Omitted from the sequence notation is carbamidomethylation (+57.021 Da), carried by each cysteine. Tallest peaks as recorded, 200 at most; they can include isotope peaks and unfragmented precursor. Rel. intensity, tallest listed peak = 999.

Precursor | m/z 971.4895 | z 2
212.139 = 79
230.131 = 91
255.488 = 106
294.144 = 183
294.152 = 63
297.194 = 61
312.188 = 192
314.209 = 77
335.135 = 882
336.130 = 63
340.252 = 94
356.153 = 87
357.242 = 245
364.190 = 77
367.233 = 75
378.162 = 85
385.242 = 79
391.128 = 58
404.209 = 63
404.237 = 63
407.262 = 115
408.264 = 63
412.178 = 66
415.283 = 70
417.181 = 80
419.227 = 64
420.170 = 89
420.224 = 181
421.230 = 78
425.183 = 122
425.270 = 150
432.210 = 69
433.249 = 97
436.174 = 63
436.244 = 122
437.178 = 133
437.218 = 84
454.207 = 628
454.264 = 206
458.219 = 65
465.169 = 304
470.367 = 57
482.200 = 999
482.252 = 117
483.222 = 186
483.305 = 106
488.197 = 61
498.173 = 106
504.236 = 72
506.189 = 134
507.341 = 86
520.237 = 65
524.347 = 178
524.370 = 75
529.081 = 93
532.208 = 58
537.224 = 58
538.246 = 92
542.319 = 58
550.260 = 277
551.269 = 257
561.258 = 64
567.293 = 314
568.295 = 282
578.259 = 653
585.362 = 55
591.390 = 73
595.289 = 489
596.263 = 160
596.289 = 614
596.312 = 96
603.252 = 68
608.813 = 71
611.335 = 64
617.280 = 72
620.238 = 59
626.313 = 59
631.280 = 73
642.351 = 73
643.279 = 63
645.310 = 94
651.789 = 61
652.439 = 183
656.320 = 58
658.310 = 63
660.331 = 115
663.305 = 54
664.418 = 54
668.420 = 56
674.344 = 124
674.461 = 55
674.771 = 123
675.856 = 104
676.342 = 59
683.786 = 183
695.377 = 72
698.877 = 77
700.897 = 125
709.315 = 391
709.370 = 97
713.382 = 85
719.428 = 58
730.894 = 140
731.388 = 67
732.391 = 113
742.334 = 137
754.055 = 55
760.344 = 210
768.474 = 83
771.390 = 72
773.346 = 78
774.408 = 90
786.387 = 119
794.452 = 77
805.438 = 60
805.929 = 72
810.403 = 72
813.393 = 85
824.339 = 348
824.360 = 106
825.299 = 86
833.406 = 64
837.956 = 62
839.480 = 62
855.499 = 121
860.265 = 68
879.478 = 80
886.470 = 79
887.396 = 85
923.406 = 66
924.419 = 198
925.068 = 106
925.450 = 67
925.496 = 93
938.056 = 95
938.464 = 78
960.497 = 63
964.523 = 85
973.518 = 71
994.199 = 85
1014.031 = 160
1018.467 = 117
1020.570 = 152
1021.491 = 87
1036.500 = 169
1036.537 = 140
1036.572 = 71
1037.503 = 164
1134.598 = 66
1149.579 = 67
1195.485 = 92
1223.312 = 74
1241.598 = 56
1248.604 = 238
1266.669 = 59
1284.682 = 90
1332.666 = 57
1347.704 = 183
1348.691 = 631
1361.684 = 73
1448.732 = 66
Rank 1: GNYFLPTLLVDATNEM[Oxidation]K
Reliability: high
Chemical formula: C87H136N20O28S
Precursor mass error: +4.7 ppm
Explained intensity: 33%
Cleavages seen: 10 of 16
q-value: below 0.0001
Source protein: Putative aldehyde dehydrogenase-like protein C21C3 (SPBC21C3.15c, Q9P7K9)
Order taken from the database: G1-Y3, P6-T7, A12-T13, N14-E15, M16-K17
Matched peaks:
294.144 → y(2)
335.135 → b(3)
391.128 → internal NEM[Oxidation]
425.183 → internal NYF
454.207 → a(4)
465.169 → b(4)-NH3
482.200 → b(4)
524.347 → internal PTLLV
537.224 → y(4)
567.293 → a(5)
578.259 → b(5)-NH3
595.289 → b(5)
674.344 → y(12)++
709.315 → y(6)
730.894 → y(13)++
760.344 → y(7)-CH4SO
824.339 → y(7)
923.406 → y(8)
1018.467 → y(9)-H2O
1036.500 → y(9)
1037.503 → y(9) isotope
1149.579 → y(10)
1347.704 → y(12)

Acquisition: Sample organism: Schizosaccharomyces pombe 927. Enzyme used for proteolysis: trypsin. Acquisition was done on timsTOF Pro.